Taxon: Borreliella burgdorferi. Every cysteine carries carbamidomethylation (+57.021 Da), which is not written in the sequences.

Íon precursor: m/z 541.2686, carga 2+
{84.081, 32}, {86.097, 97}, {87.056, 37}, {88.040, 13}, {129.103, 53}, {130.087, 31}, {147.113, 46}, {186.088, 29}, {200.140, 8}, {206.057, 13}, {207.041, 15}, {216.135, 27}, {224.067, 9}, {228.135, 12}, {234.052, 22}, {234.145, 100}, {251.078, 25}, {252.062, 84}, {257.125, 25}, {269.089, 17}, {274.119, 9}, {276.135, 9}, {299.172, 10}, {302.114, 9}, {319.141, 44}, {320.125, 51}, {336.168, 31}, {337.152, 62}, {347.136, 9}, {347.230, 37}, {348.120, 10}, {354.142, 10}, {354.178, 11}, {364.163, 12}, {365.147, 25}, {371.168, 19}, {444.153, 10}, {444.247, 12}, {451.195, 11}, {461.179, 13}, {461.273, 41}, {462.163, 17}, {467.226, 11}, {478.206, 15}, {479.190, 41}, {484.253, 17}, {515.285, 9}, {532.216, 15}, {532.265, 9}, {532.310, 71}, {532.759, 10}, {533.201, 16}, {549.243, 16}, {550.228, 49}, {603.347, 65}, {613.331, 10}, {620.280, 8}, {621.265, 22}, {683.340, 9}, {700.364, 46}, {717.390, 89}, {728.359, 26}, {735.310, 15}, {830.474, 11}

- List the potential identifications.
  (ac)-S(ph)LLANNISK, probability 95% / (ac)-S(ph)LLNANISK, probability 5%

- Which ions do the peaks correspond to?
  147.113 = y1+, 234.145 = y2+, 347.230 = y3+, 461.273 = y4+, 621.265 = b5+, 735.310 = b6+, 129.103 = y1-H2O+, 130.087 = y1-NH3+, 216.135 = y2-H2O+, 444.247 = y4-NH3+, 532.265 = precursor-H2O++, 532.759 = precursor-NH3++, 299.172 = internal-LAN, 84.081 = K-NH3 immonium, 86.097 = L/I immonium, 87.056 = N immonium